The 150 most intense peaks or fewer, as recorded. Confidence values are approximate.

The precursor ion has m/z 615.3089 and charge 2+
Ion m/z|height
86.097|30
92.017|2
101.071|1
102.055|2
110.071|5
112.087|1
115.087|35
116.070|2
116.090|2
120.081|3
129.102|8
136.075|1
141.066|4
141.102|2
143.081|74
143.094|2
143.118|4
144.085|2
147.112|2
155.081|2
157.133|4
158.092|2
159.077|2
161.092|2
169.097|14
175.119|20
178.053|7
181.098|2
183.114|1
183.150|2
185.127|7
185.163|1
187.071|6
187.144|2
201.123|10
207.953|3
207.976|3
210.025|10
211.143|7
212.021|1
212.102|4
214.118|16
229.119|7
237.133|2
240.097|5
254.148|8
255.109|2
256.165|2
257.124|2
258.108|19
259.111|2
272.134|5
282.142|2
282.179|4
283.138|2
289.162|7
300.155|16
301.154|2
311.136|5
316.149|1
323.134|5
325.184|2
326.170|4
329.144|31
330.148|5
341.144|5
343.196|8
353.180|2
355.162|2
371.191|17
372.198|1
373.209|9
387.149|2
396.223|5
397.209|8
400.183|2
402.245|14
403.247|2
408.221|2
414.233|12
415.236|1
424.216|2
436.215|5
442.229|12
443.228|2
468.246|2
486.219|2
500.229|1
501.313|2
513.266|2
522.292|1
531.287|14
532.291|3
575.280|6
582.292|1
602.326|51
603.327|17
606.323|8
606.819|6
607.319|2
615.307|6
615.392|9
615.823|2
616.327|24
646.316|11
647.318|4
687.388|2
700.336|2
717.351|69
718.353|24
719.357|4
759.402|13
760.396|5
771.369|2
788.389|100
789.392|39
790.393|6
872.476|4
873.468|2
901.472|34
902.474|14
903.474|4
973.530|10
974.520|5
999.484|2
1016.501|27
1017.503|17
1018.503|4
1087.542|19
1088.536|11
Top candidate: AAADLADAEINR [99%]
Molecular formula: C50H84N16O20
Monoisotopic mass: 1228.6048 Da
Error: -1.2 ppm
Share of listed intensity explained: 73%
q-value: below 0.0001
Protein match: ATP-grasp superfamily enzyme (RAM_40320, A0A9R0P576)
Position in protein: 230-241
Fragment annotation: y7 (788.389), b2 (143.081), y6 (717.351), y5 (602.326), y7 iso1 (789.392), a2 (115.087), y8 (901.472), b4 (329.144), imm L/I (86.097), y9 (1016.501), y6 iso1 (718.353), y1 (175.119), internal AAD (258.108), y10 (1087.542), y9 iso1 (1017.503), y5 iso1 (603.327), internal AADL (371.191), internal ADL (300.155), b3 (214.118), y8 iso1 (902.474), y3 (402.245), y4 (531.287), a5 (414.233), b5 (442.229), y10 iso1 (1088.536), internal DL-CO (201.123), y2 (289.162), internal LA (185.127), internal DL (229.119), parent++ (615.307), internal AD (187.071), y7 iso2 (790.393), b4-H2O (311.136), y2-NH3 (272.134), b4 iso1 (330.148), internal LA-CO (157.133), y6 iso2 (719.357), y9 iso2 (1018.503), y8 iso2 (903.474), y4 iso1 (532.291), b2 iso1 (144.085), internal AD-CO (159.077), y1-NH3 (158.092), internal AAD iso1 (259.111), b5 iso1 (443.228), b6 (513.266), a2 iso1 (116.090), imm E (102.055), internal ADAE (387.149), b5-H2O (424.216), y3 iso1 (403.247), y7-NH3 (771.369), imm R-NH3 (112.087), a5 iso1 (415.236)

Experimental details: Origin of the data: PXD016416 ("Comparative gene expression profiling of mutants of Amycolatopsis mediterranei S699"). The specimen is from Amycolatopsis mediterranei S699. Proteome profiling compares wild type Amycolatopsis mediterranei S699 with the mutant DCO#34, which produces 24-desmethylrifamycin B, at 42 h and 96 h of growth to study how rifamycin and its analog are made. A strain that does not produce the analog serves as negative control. Cells lysed in SDS/DTT buffer with heat-freeze cycles and bead beating, acetone/TCA precipitation, trypsin digestion (in-solution or in-gel), nanoLC C18 reversed-phase with data-dependent MS/MS on an Orbitrap. Digest: trypsin. The data come from Q Exactive.